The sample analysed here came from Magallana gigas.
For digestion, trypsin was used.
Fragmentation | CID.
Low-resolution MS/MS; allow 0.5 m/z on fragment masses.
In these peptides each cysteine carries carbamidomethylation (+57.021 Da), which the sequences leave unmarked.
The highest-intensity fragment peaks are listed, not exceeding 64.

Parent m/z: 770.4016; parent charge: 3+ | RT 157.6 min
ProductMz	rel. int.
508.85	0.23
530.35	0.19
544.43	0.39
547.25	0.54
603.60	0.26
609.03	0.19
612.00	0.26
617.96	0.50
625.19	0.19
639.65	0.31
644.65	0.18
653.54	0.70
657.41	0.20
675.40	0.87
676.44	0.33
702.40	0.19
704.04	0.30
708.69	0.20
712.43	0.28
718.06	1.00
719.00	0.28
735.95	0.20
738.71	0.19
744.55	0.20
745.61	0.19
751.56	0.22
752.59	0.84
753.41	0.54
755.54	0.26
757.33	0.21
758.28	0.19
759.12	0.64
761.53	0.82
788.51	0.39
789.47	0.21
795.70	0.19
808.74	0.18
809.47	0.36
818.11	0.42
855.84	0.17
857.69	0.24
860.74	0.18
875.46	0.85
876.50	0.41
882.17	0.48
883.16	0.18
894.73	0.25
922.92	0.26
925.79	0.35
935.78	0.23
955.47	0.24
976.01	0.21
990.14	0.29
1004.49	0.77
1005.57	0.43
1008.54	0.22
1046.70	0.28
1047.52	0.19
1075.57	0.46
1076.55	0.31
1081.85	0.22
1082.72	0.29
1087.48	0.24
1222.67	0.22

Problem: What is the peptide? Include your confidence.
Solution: WPTHPGLVQAFAESIQSELAK
P(correct): 99%
Also possible: none

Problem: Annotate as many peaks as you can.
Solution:
- y5+, 547.25
- y6+, 675.40
- y7+, 788.51
- y8+, 875.46
- y9+, 1004.49
- y10+, 1075.57
- y11+, 1222.67
- y11++, 612.00
- y17++, 894.73
- b9++, 508.85
- b10+, 1087.48
- b10++, 544.43
- b11++, 617.96
- b12++, 653.54
- b13++, 718.06
- b14++, 761.53
- b15++, 818.11
- b16++, 882.17
- b17++, 925.79
- b18++, 990.14
- b19++, 1046.70
- y6+ iso1, 676.44
- y8+ iso1, 876.50
- y9+ iso1, 1005.57
- y10+ iso1, 1076.55

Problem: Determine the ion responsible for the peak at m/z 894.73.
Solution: m/z 894.73 = y17++; the last 17 residues (PGLVQAFAESIQSELAK), charge 2+.

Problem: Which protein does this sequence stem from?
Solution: Ferrochelatase (A0A8W8P4L2), residues 208 to 228; number of other genes with the same peptide: 4.

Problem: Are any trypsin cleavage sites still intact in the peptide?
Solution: Zero missed sites.

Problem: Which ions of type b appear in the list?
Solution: b9, b10, b11, b12, b13, b14, b15, b16, b17, b18 and b19.